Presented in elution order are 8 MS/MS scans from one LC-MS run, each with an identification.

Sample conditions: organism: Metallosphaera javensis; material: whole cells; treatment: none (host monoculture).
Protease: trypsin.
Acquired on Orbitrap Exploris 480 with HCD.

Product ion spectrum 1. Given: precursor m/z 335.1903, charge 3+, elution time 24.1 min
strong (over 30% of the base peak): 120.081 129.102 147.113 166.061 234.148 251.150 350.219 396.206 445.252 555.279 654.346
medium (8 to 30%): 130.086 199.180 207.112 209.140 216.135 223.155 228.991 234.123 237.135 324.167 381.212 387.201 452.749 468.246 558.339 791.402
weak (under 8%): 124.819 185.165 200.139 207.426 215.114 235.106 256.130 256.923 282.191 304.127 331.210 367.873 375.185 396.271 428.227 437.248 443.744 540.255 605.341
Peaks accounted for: 120.081 imm F; 129.102 y1-18; 130.086 y1-17; 147.113 y1; 185.165 a2; 207.112 internal SF-28; 209.140 internal HV-28; 216.135 y2-18; 223.155 internal IH-28; 234.148 y2; 235.106 internal SF; 237.135 internal HV; 251.150 internal IH; 324.167 internal HVS; 350.219 b3; 381.212 y3; 387.201 y7-18^2; 396.206 y7^2; 437.248 internal IHVS; 443.744 y8-18^2; 452.749 y8^2; 468.246 y4; 555.279 y5; 605.341 b6-18; 654.346 y6; 791.402 y7
Ranked matches: {"VIHVSSFSK": "very high"}
Modifications: none
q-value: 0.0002

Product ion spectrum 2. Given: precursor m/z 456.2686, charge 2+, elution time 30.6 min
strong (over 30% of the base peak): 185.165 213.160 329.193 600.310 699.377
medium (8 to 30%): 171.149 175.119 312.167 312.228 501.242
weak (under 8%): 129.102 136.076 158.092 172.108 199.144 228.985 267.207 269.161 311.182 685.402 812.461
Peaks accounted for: 158.092 y1-17; 171.149 internal VV-28; 175.119 y1; 185.165 a2; 199.144 internal VV; 213.160 b2; 311.182 y3-18; 312.167 y3-17; 312.228 b3; 329.193 y3; 501.242 y5; 600.310 y6; 699.377 y7; 812.461 y8
Ranked matches: {"VLVVGDPGR": "very high"}
Modifications: none
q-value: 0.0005

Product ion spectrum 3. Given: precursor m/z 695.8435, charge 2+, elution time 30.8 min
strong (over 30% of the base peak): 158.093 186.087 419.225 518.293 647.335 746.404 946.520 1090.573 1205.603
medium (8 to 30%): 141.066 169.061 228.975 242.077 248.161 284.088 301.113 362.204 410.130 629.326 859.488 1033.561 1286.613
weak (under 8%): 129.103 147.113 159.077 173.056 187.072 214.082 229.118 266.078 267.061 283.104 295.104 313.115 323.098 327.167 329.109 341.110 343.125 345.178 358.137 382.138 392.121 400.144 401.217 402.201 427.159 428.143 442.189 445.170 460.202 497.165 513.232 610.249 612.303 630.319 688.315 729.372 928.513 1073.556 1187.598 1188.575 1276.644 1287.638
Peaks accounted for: 129.103 y1-18; 147.113 y1; 158.093 a2; 159.077 internal AD-28; 169.061 b2-17; 173.056 internal DG; 186.087 b2; 187.072 internal AD; 229.118 internal VE; 248.161 y2; 283.104 b3-18; 284.088 b3-17; 301.113 b3; 341.110 b4-17; 345.178 y3-17; 358.137 b4; 362.204 y3; 401.217 y4-18; 402.201 y4-17; 419.225 y4; 427.159 b5-18; 428.143 b5-17; 445.170 b5; 518.293 y5; 629.326 y6-18; 647.335 y6; 729.372 y7-17; 746.404 y7; 859.488 y8; 928.513 y9-18; 946.520 y9; 1033.561 y10; 1073.556 y11-17; 1090.573 y11; 1187.598 y12-18; 1188.575 y12-17; 1205.603 y12; 1276.644 y13
Ranked matches: {"NADGSSLVEVGNTK": "very high"}
Modifications: none
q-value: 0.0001

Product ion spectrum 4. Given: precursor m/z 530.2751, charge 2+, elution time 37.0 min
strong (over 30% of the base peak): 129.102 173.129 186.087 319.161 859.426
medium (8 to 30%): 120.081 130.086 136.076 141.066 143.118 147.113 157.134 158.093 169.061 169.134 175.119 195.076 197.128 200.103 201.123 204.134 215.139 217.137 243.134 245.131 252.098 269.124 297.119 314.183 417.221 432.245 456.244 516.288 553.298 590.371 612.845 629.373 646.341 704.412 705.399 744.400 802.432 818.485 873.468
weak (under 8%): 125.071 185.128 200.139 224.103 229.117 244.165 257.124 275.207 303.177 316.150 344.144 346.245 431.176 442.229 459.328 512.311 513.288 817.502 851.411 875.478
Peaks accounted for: 158.093 y1-17; 173.129 a2; 175.119 y1; 201.123 b2; 303.177 y2; 316.150 b3; 344.144 internal LDD; 417.221 y3; 431.176 b4; 442.229 internal DIVN; 516.288 y4; 629.373 y5; 744.400 y6; 859.426 y7
Ranked matches: {"SLDDIVNQR": "very high"}
Modifications: none
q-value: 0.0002

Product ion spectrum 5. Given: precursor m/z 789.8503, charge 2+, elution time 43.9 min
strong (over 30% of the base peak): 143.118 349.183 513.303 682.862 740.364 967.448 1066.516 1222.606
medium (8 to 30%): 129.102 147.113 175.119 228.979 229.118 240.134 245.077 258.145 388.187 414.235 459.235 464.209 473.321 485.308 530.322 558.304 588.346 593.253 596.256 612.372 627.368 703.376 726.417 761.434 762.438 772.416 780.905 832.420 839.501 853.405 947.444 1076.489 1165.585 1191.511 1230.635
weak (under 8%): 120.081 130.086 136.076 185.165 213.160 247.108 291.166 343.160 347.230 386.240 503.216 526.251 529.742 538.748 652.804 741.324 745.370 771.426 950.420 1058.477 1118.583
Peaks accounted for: 129.102 y1-18; 130.086 y1-17; 136.076 imm Y; 147.113 y1; 247.108 a2; 388.187 b3; 473.321 y4; 503.216 b4; 529.742 y9-18^2; 538.748 y9^2; 588.346 y5; 596.256 y10^2; 652.804 y11^2; 703.376 y6; 832.420 y7; 947.444 y8; 1058.477 y9-18; 1076.489 y9; 1191.511 y10
Ranked matches: {"(-17.03)-QYLDEDEDDLRGK": "very high"}
Modifications: cyclisation to pyroglutamate on the N-terminus
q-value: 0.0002

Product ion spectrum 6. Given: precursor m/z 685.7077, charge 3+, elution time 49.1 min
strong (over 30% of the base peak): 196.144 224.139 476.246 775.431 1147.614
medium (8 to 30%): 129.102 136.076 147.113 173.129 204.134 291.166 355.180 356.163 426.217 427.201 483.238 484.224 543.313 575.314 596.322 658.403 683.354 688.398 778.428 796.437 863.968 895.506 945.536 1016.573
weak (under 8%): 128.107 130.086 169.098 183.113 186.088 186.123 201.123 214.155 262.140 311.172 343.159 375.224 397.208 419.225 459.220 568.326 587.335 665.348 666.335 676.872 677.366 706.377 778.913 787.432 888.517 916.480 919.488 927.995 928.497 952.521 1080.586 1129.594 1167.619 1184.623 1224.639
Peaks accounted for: 129.102 y1-18; 130.086 y1-17; 136.076 imm Y; 147.113 y1; 173.129 a2; 183.113 b2-18; 201.123 b2; 262.140 y2; 311.172 b3-18; 375.224 y3; 543.313 y5; 676.872 y13-18^2; 677.366 y13-17^2; 706.377 y6; 778.913 y14^2; 787.432 y7-18; 863.968 y16^2; 916.480 y9-17; 919.488 y17-17^2; 927.995 y17^2; 928.497 y17^2 iso1
Ranked matches: {"VTQGIWRPSPGAVYPALDK": "high"}
Modifications: none
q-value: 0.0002

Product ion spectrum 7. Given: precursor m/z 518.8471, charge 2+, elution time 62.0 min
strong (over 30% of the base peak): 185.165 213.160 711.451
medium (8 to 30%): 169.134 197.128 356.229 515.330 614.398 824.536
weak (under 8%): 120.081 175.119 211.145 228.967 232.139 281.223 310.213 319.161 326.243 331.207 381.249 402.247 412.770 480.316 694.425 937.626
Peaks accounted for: 169.134 internal PV-28; 175.119 y1; 185.165 a2; 197.128 internal PV; 211.145 internal IP; 213.160 b2; 232.139 y2; 310.213 internal IPV; 326.243 b3; 331.207 y3; 356.229 y7^2; 381.249 internal PVLA; 402.247 y4; 412.770 y8^2; 480.316 internal PVLAV; 515.330 y5; 614.398 y6; 694.425 y7-17; 711.451 y7; 824.536 y8; 937.626 y9
Ranked matches: {"VLIPVLAVGR": "very high"}
Modifications: none
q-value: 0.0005

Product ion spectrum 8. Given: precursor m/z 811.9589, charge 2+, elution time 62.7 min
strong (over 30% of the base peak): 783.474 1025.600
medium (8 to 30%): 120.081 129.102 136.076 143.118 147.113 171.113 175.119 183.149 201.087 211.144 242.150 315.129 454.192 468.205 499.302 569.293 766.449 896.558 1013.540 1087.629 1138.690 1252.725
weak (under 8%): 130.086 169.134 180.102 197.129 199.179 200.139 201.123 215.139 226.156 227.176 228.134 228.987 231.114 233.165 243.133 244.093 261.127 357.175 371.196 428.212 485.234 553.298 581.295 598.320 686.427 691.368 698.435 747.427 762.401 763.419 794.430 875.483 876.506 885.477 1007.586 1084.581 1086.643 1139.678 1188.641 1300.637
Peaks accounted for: 143.118 a2; 171.113 b2; 175.119 y1; 183.149 internal LP-28; 197.129 internal TI-18; 199.179 internal IL-28; 200.139 internal NI-28; 201.087 internal AE; 201.123 internal LS; 211.144 internal LP; 215.139 internal TI; 227.176 internal IL; 228.134 internal NI; 242.150 b3; 243.133 internal IE; 244.093 internal EN; 315.129 internal AEN; 357.175 internal ENI; 371.196 b4; 428.212 internal AENI; 468.205 b5-17; 485.234 b5; 581.295 b6-17; 598.320 b6; 686.427 y6; 766.449 y7-17; 783.474 y7; 896.558 y8; 1007.586 y9-18; 1025.600 y9; 1138.690 y10; 1252.725 y11
Ranked matches: {"AVAENIELPPTILSR": "very high"}
Modifications: none
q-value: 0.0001